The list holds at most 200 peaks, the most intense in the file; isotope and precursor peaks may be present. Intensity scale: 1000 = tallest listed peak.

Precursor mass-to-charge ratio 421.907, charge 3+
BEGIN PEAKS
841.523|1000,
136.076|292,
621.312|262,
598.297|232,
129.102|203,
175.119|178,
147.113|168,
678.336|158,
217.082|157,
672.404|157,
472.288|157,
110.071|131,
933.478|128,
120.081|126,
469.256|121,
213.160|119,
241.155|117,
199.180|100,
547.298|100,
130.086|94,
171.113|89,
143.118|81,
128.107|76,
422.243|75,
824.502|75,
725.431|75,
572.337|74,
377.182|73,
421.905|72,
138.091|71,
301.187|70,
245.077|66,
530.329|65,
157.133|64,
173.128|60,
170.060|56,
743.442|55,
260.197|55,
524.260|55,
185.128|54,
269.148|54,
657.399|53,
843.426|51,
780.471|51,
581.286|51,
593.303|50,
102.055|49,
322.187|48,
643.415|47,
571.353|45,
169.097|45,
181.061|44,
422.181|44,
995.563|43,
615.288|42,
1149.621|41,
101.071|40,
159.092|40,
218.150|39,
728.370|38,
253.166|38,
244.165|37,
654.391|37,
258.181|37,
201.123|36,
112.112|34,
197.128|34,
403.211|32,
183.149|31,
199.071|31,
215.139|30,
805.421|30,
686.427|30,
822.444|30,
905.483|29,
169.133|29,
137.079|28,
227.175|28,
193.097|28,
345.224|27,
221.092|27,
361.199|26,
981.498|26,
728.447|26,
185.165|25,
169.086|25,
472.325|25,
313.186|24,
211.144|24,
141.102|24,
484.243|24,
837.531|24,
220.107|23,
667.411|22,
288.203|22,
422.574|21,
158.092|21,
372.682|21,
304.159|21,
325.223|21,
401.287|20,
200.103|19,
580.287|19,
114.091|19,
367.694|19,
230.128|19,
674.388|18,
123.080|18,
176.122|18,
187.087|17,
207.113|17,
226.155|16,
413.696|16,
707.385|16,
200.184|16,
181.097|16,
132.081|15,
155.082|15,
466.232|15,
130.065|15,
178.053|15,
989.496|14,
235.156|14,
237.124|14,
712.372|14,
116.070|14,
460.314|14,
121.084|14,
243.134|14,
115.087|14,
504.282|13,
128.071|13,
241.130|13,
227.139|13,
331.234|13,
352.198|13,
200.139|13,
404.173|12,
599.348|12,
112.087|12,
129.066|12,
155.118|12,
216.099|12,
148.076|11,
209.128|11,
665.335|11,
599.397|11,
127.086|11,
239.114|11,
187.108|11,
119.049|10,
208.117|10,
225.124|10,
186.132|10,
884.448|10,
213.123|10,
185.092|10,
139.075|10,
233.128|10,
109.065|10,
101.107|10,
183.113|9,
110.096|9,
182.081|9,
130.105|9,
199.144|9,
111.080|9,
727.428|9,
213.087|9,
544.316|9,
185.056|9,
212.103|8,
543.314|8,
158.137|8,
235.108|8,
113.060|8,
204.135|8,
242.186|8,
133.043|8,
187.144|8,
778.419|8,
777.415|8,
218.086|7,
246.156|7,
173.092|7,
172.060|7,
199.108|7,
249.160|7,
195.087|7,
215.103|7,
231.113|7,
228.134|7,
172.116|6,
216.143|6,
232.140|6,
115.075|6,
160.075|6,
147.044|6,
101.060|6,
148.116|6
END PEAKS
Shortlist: {"[Delta:H(2)C(2)]-LESQHLAQIAK": "medium"}
Precursor neutral mass: 1262.699 Da
Peak labels: 129.102 = y1-H2O | 147.113 = y1 | 110.071 = immonium H | 933.478 = b8 | 241.155 = a2 | 130.086 = y1-NH3 | 422.243 = p 3+ iso1 | 421.905 = p 3+ | 530.329 = y5 | 269.148 = b2 | 780.471 = y7 | 102.055 = immonium E | 643.415 = y6 | 995.563 = y9 | 101.071 = immonium Q | 218.150 = y2 | 201.123 = y2-NH3 | 112.112 = a1 | 403.211 = b7 2+ | 805.421 = b7 | 905.483 = a8 | 484.243 = b4 | 422.574 = p 3+ iso2 | 367.694 = b6 2+ | 466.232 = b4-H2O | 331.234 = y3 | 200.139 = y2-H2O | 101.107 = immonium K | 130.105 = y1-H2O iso1 | 148.116 = y1 iso1

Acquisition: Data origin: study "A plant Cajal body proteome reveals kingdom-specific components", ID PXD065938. This sample is of Nicotiana benthamiana origin. Conditions of this sample: material: leaf nuclear fractions and isolated Cajal bodies; extract: fluorescence-activated sorted nuclei and particles, crosslink reversed; method: label-free, Orbitrap Exploris 480, top20 HCD; pooled peak list. Enzymatic digestion was performed using trypsin. Multiply charged fragments may be listed at their singly charged m/z, since the data were charge-deconvoluted.